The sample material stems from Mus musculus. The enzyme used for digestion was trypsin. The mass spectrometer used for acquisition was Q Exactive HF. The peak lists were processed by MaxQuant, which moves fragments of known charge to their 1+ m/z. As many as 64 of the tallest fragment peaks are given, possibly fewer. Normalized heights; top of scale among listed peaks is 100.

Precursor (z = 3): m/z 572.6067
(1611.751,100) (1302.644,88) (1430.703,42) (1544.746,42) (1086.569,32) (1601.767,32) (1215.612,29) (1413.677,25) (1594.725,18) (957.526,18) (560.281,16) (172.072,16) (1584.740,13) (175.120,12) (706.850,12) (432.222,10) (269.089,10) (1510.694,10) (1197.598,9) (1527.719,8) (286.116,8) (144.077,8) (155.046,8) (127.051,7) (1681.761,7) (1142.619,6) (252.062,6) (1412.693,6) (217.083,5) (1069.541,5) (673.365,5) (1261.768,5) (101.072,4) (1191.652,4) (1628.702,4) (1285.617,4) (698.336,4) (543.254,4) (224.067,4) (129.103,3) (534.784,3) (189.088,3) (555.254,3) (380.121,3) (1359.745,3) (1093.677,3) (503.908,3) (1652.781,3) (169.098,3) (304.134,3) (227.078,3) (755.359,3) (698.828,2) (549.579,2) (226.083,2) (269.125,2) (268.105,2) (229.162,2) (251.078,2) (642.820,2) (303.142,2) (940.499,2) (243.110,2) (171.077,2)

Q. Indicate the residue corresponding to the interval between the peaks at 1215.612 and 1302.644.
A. The observed gap, 87.032, agrees with the residue mass of serine (S), 87.032.

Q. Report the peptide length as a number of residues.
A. Residue count: 14.

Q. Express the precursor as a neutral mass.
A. M = (m/z − 1.00728) × 3 = 1714.798 Da.

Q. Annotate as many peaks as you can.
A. 175.120: y1+ +R, 432.222: y3+ +QE, 560.281: y4+ +Q, 673.365: y5+ +L, 957.526: y7+ +RQ, 1086.569: y8+ +E, 1215.612: y9+ +E, 1302.644: y10+ +S, 1430.703: y11+ +Q, 1544.746: y12+ +N, 1601.767: y13+ +G, 172.072: b2+ +NG, 286.116: b3+ +N, 543.254: y4-NH3+, 940.499: y7-NH3+, 1069.541: y8-NH3+, 534.784: y8-H2O++, 1197.598: y9-H2O+, 1285.617: y10-NH3+, 642.820: y10-H2O++, 1412.693: y11-H2O+, 1413.677: y11-NH3+, 706.850: y11-H2O++, 1527.719: y12-NH3+, 1584.740: y13-NH3+, 155.046: b2-NH3+, 268.105: b3-H2O+, 269.089: b3-NH3+, 144.077: a2+, 189.088: int(SE-CO), 217.083: int(SE), 243.110: int(NQ), 101.072: immonium Q

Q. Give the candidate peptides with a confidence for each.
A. {"NGNQSEERQLQQER": 0.99}

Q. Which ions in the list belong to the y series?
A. y1, y3, y4, y5, y7, y8, y9, y10, y11, y12 and y13.

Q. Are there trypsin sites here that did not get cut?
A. 1 left uncut: after R8.

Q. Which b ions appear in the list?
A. b2 and b3.